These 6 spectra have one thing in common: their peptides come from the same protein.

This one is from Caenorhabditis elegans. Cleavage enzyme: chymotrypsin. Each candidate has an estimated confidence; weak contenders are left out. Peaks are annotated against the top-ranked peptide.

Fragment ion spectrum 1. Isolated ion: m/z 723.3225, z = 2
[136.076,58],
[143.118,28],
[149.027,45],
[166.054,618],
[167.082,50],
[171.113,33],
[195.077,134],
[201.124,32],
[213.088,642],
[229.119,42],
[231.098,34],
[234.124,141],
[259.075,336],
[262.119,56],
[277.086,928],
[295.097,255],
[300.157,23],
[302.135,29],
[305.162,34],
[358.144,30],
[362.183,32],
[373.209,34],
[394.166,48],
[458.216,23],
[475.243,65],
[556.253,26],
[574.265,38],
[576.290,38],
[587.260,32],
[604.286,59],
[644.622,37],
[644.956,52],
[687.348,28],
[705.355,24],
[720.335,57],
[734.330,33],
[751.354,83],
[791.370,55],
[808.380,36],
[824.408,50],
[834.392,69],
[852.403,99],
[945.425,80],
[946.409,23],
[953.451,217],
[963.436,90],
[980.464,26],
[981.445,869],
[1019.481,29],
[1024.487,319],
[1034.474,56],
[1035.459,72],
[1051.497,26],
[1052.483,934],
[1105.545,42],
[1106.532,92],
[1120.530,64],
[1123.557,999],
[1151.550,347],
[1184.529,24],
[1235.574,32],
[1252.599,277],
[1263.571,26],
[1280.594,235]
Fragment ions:
166.054,y1
295.097,y2
394.166,y3
1184.529,y10
262.119,b2
475.243,b4
604.286,b5
751.354,b6
852.403,b7
981.445,b8
1052.483,b9
1151.550,b10
1280.594,b11
231.098,y2-CH4SO
277.086,y2-H2O
1120.530,y10-CH4SO
458.216,b4-NH3
587.260,b5-NH3
734.330,b6-NH3
834.392,b7-H2O
963.436,b8-H2O
1034.474,b9-H2O
1035.459,b9-NH3
1263.571,b11-NH3
234.124,a2
576.290,a5
824.408,a7
953.451,a8
1024.487,a9
1123.557,a10
1252.599,a11
143.118,internal-AV-CO
171.113,internal-AV
201.124,internal-VE-CO
229.119,internal-VE
300.157,internal-EAV
302.135,internal-TEA
ID: NFGREFTEAVEM[Oxidation]
Assignment confidence: confident

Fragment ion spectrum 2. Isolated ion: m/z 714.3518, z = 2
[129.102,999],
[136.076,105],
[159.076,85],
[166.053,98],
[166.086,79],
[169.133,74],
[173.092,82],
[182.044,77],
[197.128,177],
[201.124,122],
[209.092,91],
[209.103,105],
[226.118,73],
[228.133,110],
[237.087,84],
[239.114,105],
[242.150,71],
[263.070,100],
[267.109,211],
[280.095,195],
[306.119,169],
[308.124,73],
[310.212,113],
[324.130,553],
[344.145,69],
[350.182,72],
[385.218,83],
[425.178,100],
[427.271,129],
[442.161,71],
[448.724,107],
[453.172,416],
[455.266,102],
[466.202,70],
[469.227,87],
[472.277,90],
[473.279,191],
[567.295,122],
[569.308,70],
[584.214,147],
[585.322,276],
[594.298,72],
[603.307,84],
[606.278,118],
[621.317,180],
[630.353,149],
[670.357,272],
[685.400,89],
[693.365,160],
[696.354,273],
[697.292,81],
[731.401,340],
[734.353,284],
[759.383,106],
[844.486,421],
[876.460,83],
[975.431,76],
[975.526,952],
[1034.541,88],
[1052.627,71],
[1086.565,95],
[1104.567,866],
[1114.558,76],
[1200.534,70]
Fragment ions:
630.353,y5
731.401,y6
844.486,y7
975.526,y8
1104.567,y9
621.317,y10++
324.130,b3
453.172,b4
584.214,b5
697.292,b6
606.278,b10++
1086.565,y9-H2O
306.119,b3-H2O
159.076,a2
425.178,a4
209.103,internal-AH
239.114,internal-HE-CO
267.109,internal-HE
385.218,internal-REV
ID: DAHEMITQREVV
Assignment confidence: confident

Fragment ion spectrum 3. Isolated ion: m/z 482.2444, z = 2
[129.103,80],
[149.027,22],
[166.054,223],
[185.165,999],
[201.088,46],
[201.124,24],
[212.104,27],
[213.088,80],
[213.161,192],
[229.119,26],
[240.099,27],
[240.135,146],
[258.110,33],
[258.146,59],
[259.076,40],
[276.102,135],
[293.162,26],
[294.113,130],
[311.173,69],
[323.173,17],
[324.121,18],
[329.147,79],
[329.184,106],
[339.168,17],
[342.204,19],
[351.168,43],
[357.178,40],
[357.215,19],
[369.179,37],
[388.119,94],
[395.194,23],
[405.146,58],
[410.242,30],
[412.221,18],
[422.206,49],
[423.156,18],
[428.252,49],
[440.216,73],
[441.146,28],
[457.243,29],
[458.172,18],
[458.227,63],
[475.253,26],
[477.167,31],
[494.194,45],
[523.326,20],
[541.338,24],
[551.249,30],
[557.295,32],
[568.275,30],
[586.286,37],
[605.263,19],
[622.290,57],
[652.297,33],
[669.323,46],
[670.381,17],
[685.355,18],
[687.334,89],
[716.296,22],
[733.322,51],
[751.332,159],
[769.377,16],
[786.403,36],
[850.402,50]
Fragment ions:
166.054,y1
294.113,y2
423.156,y3
494.194,y4
622.290,y5
751.332,y6
850.402,y7
213.161,b2
342.204,b3
541.338,b5
670.381,b6
276.102,y2-H2O
405.146,y3-H2O
477.167,y4-NH3
605.263,y5-NH3
687.334,y6-CH4SO
733.322,y6-H2O
786.403,y7-CH4SO
523.326,b5-H2O
185.165,a2
201.088,internal-AE
201.124,internal-VE-CO
229.119,internal-VE
240.099,internal-EQ-H2O
240.135,internal-EK-H2O
258.110,internal-EQ
258.146,internal-EK
311.173,internal-EKA-H2O
329.147,internal-AEQ
329.184,internal-EKA
357.215,internal-VEK
428.252,internal-VEKA
457.243,internal-KAEQ
458.227,internal-EKAE
ID: LVEKAEQM[Oxidation]
Assignment confidence: confident

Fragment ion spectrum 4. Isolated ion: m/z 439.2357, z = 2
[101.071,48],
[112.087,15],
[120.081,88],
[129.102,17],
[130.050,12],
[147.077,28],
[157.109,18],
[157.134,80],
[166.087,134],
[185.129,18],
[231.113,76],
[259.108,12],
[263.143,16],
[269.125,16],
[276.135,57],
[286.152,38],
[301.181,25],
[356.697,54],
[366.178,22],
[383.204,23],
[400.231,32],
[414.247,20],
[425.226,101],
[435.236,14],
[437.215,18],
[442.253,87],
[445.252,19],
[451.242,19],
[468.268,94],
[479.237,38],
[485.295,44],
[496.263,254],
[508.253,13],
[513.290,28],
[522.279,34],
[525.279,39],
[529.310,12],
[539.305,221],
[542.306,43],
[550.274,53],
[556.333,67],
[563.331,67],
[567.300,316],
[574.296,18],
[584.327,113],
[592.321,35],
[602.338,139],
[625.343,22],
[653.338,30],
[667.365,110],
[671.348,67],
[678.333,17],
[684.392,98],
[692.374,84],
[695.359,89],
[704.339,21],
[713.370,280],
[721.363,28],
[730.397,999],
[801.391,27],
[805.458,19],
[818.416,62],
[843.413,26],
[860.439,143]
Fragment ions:
166.087,y1
592.321,y5
721.363,y6
286.152,b2
442.253,b3
513.290,b4
584.327,b5
356.697,b6++
276.135,y2-H2O
704.339,y6-NH3
269.125,b2-NH3
425.226,b3-NH3
496.263,b4-NH3
567.300,b5-NH3
695.359,b6-NH3
485.295,a4
556.333,a5
101.071,imm Q
112.087,imm R-NH3
120.081,imm F
ID: RERAAQF
Assignment confidence: confident

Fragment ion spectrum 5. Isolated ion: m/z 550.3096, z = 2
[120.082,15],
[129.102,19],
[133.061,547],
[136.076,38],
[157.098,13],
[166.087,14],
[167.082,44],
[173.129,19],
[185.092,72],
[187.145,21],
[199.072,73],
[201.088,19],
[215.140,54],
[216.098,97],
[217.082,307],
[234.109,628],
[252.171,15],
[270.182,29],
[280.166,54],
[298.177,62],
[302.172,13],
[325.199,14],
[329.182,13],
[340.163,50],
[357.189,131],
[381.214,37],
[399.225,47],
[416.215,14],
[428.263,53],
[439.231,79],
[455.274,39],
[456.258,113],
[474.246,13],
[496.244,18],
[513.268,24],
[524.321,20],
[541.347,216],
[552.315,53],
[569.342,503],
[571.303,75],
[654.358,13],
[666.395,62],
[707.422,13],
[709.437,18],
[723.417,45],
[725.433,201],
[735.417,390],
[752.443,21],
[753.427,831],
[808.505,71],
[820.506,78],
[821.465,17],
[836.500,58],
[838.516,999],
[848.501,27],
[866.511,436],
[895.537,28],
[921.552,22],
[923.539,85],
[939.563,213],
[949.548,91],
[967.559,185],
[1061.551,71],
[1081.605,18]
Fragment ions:
133.061,y1
234.109,y2
201.088,b2
357.189,b3
456.258,b4
569.342,b5
666.395,b6
753.427,b7
866.511,b8
967.559,b9
216.098,y2-H2O
217.082,y2-NH3
329.182,y3-H2O
416.215,y4-H2O
513.268,y5-H2O
340.163,b3-NH3
439.231,b4-NH3
552.315,b5-NH3
735.417,b7-H2O
848.501,b8-H2O
949.548,b9-H2O
428.263,a4
541.347,a5
725.433,a7
838.516,a8
939.563,a9
157.098,internal-PS-CO
167.082,internal-PS-H2O
185.092,internal-PS
187.145,internal-IT-CO
215.140,internal-IT
280.166,internal-LPS-H2O
298.177,internal-LPS
302.172,internal-SIT
399.225,internal-PSIT
ID: AERVLPSITN
Assignment confidence: confident

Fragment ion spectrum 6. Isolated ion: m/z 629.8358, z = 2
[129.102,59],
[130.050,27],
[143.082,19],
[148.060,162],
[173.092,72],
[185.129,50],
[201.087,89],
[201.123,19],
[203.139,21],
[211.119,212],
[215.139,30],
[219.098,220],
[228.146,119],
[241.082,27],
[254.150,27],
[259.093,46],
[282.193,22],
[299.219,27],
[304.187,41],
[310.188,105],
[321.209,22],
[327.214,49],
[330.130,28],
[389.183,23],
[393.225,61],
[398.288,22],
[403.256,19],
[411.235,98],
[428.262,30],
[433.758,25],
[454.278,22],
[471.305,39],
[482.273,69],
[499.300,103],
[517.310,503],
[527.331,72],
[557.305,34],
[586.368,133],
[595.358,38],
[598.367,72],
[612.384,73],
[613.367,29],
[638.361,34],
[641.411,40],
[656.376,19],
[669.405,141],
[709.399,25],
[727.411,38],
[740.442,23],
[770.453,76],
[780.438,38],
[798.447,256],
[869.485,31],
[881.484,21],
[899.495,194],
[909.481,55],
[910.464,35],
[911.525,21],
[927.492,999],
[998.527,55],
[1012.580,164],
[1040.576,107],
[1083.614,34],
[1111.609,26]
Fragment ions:
148.060,y1
219.098,y2
398.288,b3
527.331,b4
598.367,b5
669.405,b6
798.447,b7
927.492,b8
1040.576,b9
1111.609,b10
130.050,y1-H2O
201.087,y2-H2O
780.438,b7-H2O
909.481,b8-H2O
910.464,b8-NH3
641.411,a6
770.453,a7
899.495,a8
1012.580,a9
1083.614,a10
143.082,internal-AA
185.129,internal-IA
241.082,internal-EE-H2O
259.093,internal-EE
330.130,internal-AEE
ID: RKIEAAEEIAE
Assignment confidence: confident

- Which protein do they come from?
  Mitochondrial prohibitin complex protein 1 (phb-1, Q9BKU4).

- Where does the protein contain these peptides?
  AERVLPSITN (118-127), DAHEMITQREVV (138-149), RERAAQF (158-164), NFGREFTEAVEM (177-188), LVEKAEQM (202-209), RKIEAAEEIAE (242-252).

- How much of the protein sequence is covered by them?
  covered=60; length=275 residues; coverage=22%